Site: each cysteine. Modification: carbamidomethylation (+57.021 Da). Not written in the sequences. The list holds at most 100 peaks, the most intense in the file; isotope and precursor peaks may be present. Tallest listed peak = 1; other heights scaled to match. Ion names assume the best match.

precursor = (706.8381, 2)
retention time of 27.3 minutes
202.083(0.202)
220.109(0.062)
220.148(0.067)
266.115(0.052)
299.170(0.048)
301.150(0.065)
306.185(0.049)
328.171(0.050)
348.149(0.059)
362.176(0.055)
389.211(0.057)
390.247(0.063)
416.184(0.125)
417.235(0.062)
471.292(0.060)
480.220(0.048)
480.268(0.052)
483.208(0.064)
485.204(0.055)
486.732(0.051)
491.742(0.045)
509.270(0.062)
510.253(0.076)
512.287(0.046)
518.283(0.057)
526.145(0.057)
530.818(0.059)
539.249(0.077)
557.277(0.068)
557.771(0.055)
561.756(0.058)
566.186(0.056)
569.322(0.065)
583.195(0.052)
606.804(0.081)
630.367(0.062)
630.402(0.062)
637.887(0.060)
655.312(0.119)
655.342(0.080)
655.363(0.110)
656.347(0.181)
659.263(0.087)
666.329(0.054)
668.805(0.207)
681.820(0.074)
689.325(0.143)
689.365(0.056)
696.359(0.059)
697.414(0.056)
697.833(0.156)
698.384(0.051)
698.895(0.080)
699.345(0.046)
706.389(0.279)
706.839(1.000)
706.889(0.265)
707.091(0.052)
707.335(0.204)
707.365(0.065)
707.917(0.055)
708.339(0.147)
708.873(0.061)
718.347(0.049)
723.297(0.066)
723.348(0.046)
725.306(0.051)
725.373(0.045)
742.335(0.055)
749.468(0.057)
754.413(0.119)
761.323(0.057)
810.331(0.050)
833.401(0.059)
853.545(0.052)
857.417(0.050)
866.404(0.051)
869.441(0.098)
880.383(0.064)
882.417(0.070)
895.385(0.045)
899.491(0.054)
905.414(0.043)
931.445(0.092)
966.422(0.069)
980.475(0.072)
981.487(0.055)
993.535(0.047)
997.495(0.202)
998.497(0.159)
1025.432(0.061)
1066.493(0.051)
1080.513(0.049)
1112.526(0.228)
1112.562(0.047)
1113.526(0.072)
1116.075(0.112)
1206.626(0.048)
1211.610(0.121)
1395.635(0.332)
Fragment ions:
202.083 b2
301.150 b3
416.184 b4
480.220 QDVH internal
518.283 y4
655.342 y5
659.263 b6
697.833 parent-H2O²⁺
706.839 parent²⁺
707.335 parent²⁺ iso1
754.413 y6
869.441 y7
895.385 b8
980.475 y8-NH3
981.487 y8-NH3 iso1
997.495 y8
998.497 y8 iso1
1112.526 y9
1113.526 y9 iso1
1211.610 y10
Call: SNVDQDVHELEK
ID confidence: secure
Competing matches: -
Modified residues: none
Monoisotopic mass: 1411.6579 Da
Share of listed intensity explained: 35%
Protein match: Rho guanine nucleotide exchange factor 2 (Arhgef2, Q60875)
Residues: 428-439
Taxon: Mus musculus
Residues whose order the peaks leave open: S1-N2, E9-K12

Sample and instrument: Organism: Mus musculus. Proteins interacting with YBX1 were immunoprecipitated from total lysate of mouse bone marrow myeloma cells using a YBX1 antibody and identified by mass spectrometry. Recorded for this sample: material: bone marrow myeloma cells; treatment: immunoprecipitation with anti-YBX1 antibody; extract: YBX1 immunoprecipitate, in-gel trypsin digest. Proteins were cut into peptides with trypsin. Mass spectrometer: Q Exactive HF. Fragmentation method: CID.